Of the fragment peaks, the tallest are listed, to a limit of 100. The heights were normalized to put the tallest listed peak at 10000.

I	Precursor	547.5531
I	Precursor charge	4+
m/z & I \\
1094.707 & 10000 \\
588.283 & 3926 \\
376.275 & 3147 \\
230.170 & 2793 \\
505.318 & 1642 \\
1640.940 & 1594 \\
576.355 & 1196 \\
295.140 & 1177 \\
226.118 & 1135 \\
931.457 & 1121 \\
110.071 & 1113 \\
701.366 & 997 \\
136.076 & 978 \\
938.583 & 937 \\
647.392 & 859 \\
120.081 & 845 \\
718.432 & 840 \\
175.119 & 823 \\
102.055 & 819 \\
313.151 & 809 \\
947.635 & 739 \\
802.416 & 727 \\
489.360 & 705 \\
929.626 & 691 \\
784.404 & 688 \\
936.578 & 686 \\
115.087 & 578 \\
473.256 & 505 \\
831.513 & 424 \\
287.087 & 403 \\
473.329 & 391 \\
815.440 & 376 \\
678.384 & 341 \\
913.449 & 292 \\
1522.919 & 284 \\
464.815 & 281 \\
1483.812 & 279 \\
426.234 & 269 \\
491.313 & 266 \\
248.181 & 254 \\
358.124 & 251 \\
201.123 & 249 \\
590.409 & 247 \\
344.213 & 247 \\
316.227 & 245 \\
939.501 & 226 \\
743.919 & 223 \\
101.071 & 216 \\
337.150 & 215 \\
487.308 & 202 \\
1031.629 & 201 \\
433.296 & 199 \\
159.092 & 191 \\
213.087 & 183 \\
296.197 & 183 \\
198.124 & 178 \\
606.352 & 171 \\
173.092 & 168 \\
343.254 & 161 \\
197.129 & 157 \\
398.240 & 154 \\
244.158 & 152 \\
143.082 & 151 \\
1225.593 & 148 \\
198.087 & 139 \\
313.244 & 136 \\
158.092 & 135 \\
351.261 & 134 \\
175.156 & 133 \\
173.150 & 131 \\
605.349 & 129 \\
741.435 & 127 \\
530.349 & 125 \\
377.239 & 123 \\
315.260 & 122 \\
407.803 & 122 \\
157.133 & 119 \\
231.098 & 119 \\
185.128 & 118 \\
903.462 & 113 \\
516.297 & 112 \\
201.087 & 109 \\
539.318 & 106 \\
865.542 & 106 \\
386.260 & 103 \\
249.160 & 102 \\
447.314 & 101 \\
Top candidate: (tmt)-NEDITEPQSILAAAEK(tmt) (confidence 99%)
Theoretical neutral mass: 2186.1836 Da
Precursor mass error: -0.2 ppm
Explained intensity: 45%
Protein's organism: Homo sapiens
Measured neutral mass: 2186.183 Da
What each peak is: imm(Q) 101.071 | imm(E) 102.055 | intact tag 230.170 | y(2)-H2O²⁺ 244.158 | int PQS-H2O 295.140 | int PQS 313.151 | b(1) 344.213 | y(1) 376.275 | int PQSI 426.234 | b(2) 473.256 | y(2)-H2O 487.308 | y(2) 505.318 | int PQSIL 539.318 | y(3) 576.355 | b(3) 588.283 | y(4) 647.392 | b(4) 701.366 | y(5) 718.432 | y(12)²⁺ 743.919 | b(5)-H2O 784.404 | b(5) 802.416 | y(6) 831.513 | a(6) 903.462 | b(6)-H2O 913.449 | b(6) 931.457 | y(8) 1031.629 | b(9)-H2O 1225.593

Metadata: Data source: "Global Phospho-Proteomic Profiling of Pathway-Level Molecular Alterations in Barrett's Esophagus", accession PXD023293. Taxon: Homo sapiens. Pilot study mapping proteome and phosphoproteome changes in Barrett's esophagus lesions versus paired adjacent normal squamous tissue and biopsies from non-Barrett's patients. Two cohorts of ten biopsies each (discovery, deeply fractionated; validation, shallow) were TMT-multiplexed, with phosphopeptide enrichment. Experimental condition: material: esophageal biopsy; multiplexed: Barrett's esophagus, paired adjacent normal and non-Barrett's control biopsies. Digest: trypsin. Tandem mass spectra were obtained on Q Exactive HF-X. Where isotope peaks gave a fragment's charge, it was converted to its singly charged m/z.